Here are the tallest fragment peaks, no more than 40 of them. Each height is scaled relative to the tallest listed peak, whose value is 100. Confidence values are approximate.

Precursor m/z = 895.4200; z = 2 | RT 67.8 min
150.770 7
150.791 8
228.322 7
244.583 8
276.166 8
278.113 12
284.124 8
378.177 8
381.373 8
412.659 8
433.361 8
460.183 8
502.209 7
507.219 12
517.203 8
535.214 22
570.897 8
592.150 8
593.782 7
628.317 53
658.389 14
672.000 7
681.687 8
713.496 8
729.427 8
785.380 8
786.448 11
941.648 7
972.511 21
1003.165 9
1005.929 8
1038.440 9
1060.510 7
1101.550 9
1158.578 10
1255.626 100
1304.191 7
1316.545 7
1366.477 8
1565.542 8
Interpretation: YGGAGEPGEGEGAGALLER (99%)
Modifications: none
Elemental formula: C75H116N22O29
Calculated monoisotopic mass: 1788.8279 Da
Intensity explained: 60%
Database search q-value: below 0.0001
Protein match: Fe2OG dioxygenase domain-containing protein (CHLRE_09g408464v5, A0A2K3DFG2)
Location: 401-419
Taxon: Chlamydomonas reinhardtii
Order taken from the database: Y1-G2, A4-E6, G10-E11, G14-R19
Peak labels:
150.770 7 none
150.791 8 none
228.322 7 none
244.583 8 none
276.166 8 none
278.113 12 b3
284.124 8 internal-GEP
378.177 8 none
381.373 8 none
412.659 8 none
433.361 8 none
460.183 8 none
502.209 7 none
507.219 12 a6
517.203 8 b6-H2O
535.214 22 b6
570.897 8 none
592.150 8 none
593.782 7 none
628.317 53 y13^2
658.389 14 y6
672.000 7 none
681.687 8 none
713.496 8 none
729.427 8 y7
785.380 8 y17^2
786.448 11 y8
941.648 7 none
972.511 21 y10
1003.165 9 none
1005.929 8 none
1038.440 9 none
1060.510 7 none
1101.550 9 y11
1158.578 10 y12
1255.626 100 y13
1304.191 7 none
1316.545 7 none
1366.477 8 none
1565.542 8 none

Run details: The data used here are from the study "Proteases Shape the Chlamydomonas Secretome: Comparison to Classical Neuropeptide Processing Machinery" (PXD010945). The biological material was derived from Chlamydomonas reinhardtii. Sample conditions: material: soluble secretome of mating gametes; extract: SDS-PAGE gel slice, tryptic digest. Digestion: trypsin. MS instrument: Orbitrap Fusion.